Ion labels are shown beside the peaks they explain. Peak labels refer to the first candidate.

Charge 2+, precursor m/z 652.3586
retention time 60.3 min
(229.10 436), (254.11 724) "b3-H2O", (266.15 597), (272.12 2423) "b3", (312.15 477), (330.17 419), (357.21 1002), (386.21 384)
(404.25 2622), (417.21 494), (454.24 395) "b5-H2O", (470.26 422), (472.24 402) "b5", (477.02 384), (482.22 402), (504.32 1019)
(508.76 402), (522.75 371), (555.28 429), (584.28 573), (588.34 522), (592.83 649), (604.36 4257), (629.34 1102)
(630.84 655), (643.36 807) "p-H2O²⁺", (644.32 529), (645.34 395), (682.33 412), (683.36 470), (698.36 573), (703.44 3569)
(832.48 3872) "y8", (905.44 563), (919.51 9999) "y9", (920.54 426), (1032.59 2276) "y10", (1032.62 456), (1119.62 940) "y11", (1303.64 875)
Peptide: SPSLSPSLSLTSK
Certainty: 0.90
Chemical formula: C56H98N14O21 | Precursor mass error: -0.3 ppm | Explained intensity: 46% | Cleavages seen: 4 of 12 | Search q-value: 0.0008 | Precursor neutral mass: 1302.703 Da

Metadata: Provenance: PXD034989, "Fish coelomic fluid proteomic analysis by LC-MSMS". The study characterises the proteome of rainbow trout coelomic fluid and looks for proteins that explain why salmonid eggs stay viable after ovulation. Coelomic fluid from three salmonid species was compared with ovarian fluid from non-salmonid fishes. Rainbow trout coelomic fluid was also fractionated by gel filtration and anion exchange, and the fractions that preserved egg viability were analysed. Proteins were proteolysed with trypsin. MS/MS acquired on timsTOF Pro.